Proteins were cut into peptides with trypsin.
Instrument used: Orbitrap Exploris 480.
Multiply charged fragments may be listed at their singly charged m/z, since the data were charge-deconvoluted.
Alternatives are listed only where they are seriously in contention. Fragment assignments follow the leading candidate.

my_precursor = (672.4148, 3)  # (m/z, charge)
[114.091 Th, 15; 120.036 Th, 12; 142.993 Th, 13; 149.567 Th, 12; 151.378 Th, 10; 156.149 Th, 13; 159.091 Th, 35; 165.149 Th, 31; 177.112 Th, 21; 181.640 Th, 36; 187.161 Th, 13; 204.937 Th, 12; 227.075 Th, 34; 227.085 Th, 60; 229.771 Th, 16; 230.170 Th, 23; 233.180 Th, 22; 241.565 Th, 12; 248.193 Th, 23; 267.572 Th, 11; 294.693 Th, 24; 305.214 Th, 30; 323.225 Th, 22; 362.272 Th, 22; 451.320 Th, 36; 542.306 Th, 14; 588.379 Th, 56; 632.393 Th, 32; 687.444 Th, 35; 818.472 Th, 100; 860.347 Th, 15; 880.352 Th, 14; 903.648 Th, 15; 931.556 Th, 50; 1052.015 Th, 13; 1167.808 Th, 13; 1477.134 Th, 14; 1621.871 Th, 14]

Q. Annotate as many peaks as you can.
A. Imm-W 159.091 | y2 2+ 294.693 | cleaved tag 305.214 | y1 451.320 | y2 588.379 | b3 632.393 | y3 687.444 | b4 818.472 | b5 931.556

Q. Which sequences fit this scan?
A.
1) (tmtpro)-VLDWLVAGGIVHK(tmtpro), 99%

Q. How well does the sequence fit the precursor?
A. Error +0.1 ppm vs. calculated m/z 672.4148.

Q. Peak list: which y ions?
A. y1, y2 and y3.

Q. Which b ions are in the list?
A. b3, b4 and b5.